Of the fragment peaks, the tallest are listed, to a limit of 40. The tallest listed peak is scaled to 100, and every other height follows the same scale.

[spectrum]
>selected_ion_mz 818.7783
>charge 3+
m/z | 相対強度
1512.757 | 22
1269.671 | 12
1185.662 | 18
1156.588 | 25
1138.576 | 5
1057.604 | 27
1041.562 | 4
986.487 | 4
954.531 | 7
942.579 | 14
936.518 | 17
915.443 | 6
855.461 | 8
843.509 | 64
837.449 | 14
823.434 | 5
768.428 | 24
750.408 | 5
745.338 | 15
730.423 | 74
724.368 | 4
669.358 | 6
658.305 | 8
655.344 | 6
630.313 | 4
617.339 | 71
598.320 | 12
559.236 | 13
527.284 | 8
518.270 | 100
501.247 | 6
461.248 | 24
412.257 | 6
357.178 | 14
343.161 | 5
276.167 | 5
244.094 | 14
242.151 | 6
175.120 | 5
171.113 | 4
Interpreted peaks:
171.113	b2
175.120	y1
242.151	int LQ
244.094	int QD
276.167	y2
343.161	int QDV
357.178	int LQD
412.257	b4
461.248	y4
501.247	y5-NH3
518.270	y5
527.284	b5
598.320	b6
617.339	y6
655.344	b7
730.423	y7
768.428	b8
837.449	b9-H2O
843.509	y8
855.461	b9
936.518	b10-H2O
942.579	y9
954.531	b10
1041.562	b11
1057.604	y10
1138.576	b12-H2O
1156.588	b12
1185.662	y11
1269.671	b13
1512.757	b15
Rank 1: VALQDAGLSVSDIQDVILVGGQTR
P(correct): 0.99
Modified residues: none
Molecular formula: C105H180N30O37
Monoisotopic mass: 2453.3126 Da
Precursor mass error: +0.2 ppm
Explained intensity: 90%
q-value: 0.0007
Protein: Chaperone protein DnaK (dnaK, A0A156Q0I9)
Protein positions: 322-345
Organism: Enterobacter cloacae
Residues the ladder does not order: V1-A2, L3-Q4, G21-Q22

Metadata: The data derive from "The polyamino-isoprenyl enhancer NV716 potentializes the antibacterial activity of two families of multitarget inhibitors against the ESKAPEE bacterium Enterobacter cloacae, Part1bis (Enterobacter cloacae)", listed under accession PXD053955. The material is from Enterobacter cloacae. The sample: strain: ATCC 23355; material: cell lysate; extract: streptavidin enrichment of click-labelled proteins. Digestion protease: trypsin. Instrument | Q Exactive Plus. Note that fragments of known charge are reported as if singly charged.